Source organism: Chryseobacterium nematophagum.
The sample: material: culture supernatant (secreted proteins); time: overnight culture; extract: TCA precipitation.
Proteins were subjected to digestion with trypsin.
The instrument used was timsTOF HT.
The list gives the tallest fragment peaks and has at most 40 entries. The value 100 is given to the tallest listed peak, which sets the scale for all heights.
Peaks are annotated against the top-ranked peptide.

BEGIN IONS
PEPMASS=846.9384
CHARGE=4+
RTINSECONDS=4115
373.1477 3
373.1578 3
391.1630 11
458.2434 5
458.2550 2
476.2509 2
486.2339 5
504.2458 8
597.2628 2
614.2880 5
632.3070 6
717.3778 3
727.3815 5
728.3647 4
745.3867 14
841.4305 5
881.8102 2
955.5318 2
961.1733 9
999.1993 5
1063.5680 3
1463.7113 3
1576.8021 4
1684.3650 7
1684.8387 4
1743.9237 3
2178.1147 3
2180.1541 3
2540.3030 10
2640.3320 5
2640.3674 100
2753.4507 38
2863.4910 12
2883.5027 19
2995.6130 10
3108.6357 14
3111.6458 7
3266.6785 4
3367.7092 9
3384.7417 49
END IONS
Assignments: y6 at 717.3778 | y16 at 1743.9237 | y24 at 2640.3674 | y25 +I at 2753.4507 | y26+++ +Q at 961.1733 | y28 +NI at 3108.6357 | b3 +EFN at 391.1630 | b4 +I at 504.2458 | b5 +Q at 632.3070 | b6 +I at 745.3867 | y26-H2O at 2863.4910 | b3-H2O at 373.1477 | b4-H2O at 486.2339 | b5-H2O at 614.2880 | b6-H2O at 727.3815 | b6-NH3 at 728.3647 | a4 at 476.2509 | precursor at 3384.7417
Sequence: EFNIQIPDDQAEKITTVGHAIAYIEEVVNK (prob. 0.90)
Mods: none
Elemental formula: C151H238N38O50
Theoretical neutral mass: 3383.7249 Da
Precursor error: -0.1 ppm
Intensity explained: 71%
Cleavages seen: 7 of 29
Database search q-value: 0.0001
Species: Chryseobacterium nematophagum
Observed mass: 3383.724 Da
Order not fixed by the main ion series: E1-F2, P7-I14, T15-I24, E25-K30